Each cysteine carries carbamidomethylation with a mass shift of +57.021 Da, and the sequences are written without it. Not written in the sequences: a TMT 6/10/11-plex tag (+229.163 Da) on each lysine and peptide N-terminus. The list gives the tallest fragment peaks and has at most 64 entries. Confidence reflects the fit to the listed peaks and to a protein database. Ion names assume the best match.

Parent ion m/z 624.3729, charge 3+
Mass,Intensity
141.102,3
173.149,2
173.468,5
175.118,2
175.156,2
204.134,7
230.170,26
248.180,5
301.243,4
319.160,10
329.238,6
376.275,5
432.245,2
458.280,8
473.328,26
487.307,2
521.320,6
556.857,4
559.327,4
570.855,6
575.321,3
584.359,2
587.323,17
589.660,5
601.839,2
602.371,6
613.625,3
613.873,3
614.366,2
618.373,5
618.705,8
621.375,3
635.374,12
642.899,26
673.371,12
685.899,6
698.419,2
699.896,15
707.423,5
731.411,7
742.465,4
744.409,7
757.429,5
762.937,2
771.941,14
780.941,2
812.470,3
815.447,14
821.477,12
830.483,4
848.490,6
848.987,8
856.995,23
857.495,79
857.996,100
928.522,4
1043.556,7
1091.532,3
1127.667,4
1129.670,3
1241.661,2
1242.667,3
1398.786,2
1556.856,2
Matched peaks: y1 (376.275), y2 (473.328), y3 (602.371), y4 (731.411), y5 (830.483), y7++ (642.899), y8++ (707.423), y9++ (771.941), b1 (329.238), b2 (458.280), b3 (587.323), b5++ (521.320), b6++ (570.855), b7++ (635.374), b8 (1398.786), b8++ (699.896), y3-H2O (584.359), y5-H2O (812.470), y8-H2O++ (698.419), y9-H2O++ (762.937), a1 (301.243), a3 (559.327), p-H2O+++ (618.373), cleaved tag (230.170), p-H2O+++ isotope (618.705)
Best candidate: VEEPKVEEPK, 99%
Calculated monoisotopic mass: 1870.1020 Da
Precursor mass error: -2.7 ppm
Explained intensity: 38%
Bond coverage: 8 of 9
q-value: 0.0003
Protein match: AMP-activated protein kinase glycogen-binding domain-containing protein (CTHT_0046280, G0S9L1)
Organism: Chaetomium thermophilum

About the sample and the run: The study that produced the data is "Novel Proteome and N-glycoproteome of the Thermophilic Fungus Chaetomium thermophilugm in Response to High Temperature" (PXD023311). Biological source: Thermochaetoides thermophila. Conditions of this sample: strain: CGMCC 3.17990; material: mycelium; medium: CCM medium; time: 3 days growth; temperature: 30, 50 and 55 °C mixed in one TMT set; fraction: 4. Cleaved with trypsin. Run on Q Exactive Plus, fragmented with HCD.